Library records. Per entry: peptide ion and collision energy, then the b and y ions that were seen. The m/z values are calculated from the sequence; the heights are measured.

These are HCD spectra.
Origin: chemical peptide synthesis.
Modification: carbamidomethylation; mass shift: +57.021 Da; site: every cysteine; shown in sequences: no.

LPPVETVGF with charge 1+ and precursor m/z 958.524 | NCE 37
m/z 423.22, Int. 100.0 <y4+>
m/z 211.14, Int. 43.0 <b2+>
m/z 845.44, Int. 32.6 <y8+>
m/z 308.20, Int. 22.7 <b3+>
m/z 536.31, Int. 9.6 <b5+>
m/z 407.27, Int. 8.3 <b4+>
m/z 637.36, Int. 5.1 <b6+>
m/z 223.11, Int. 4.2 <y2+>
m/z 748.39, Int. 3.6 <y7+>
m/z 166.09, Int. 3.0 <y1+>
m/z 322.18, Int. 2.7 <y3+>
m/z 736.42, Int. 2.0 <b7+>

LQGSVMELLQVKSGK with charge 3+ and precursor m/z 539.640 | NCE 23
m/z 688.38, Int. 100.0 <y13++>
m/z 242.15, Int. 22.9 <b2+>
m/z 752.41, Int. 14.7 <y14++>
m/z 566.82, Int. 5.0 <y10++>
m/z 646.39, Int. 4.1 <y6+>
m/z 659.87, Int. 3.6 <y12++>
m/z 616.36, Int. 3.2 <y11++>
m/z 759.47, Int. 2.2 <y7+>
m/z 291.17, Int. 2.1 <y3+>
m/z 518.33, Int. 2.0 <y5+>
m/z 436.78, Int. 1.8 <y8++>
m/z 419.26, Int. 1.7 <y4+>
m/z 858.44, Int. 1.7 <b8+>
m/z 501.30, Int. 1.6 <y9++>
m/z 299.17, Int. 1.6 <b3+>
m/z 745.35, Int. 1.5 <b7+>
m/z 380.24, Int. 1.3 <y7++>
m/z 872.56, Int. 1.1 <y8+>
m/z 147.11, Int. 0.9 <y1+>
m/z 1001.60, Int. 0.8 <y9+>
m/z 485.27, Int. 0.6 <b5+>
m/z 323.70, Int. 0.6 <y6++>
m/z 204.13, Int. 0.5 <y2+>
m/z 1132.64, Int. 0.5 <y10+>
m/z 386.20, Int. 0.3 <b4+>

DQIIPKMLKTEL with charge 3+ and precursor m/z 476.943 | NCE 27
m/z 480.28, Int. 100.0 <y8++>
m/z 593.37, Int. 45.0 <y10++>
m/z 536.83, Int. 42.0 <y9++>
m/z 244.09, Int. 40.0 <b2+>
m/z 132.10, Int. 18.1 <y1+>
m/z 959.56, Int. 14.8 <y8+>
m/z 357.18, Int. 10.0 <b3+>
m/z 734.41, Int. 8.7 <y6+>
m/z 603.37, Int. 6.3 <y5+>
m/z 490.29, Int. 6.2 <y4+>
m/z 431.76, Int. 4.3 <y7++>
m/z 470.27, Int. 3.5 <b8++>
m/z 367.71, Int. 3.2 <y6++>
m/z 862.51, Int. 2.1 <y7+>
m/z 362.19, Int. 2.0 <y3+>

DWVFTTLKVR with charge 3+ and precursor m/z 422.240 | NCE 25
m/z 482.30, Int. 100.0 <y8++>
m/z 432.77, Int. 62.0 <y7++>
m/z 717.46, Int. 30.1 <y6+>
m/z 302.11, Int. 29.3 <b2+>
m/z 359.23, Int. 18.0 <y6++>
m/z 616.41, Int. 14.9 <y5+>
m/z 402.28, Int. 6.5 <y3+>
m/z 515.37, Int. 6.4 <y4+>
m/z 864.53, Int. 4.9 <y7+>
m/z 308.71, Int. 4.6 <y5++>
m/z 274.19, Int. 2.8 <y2+>
m/z 175.12, Int. 2.5 <y1+>
m/z 575.34, Int. 2.4 <y9++>
m/z 401.18, Int. 1.3 <b3+>
m/z 258.19, Int. 0.5 <y4++>
m/z 201.64, Int. 0.4 <y3++>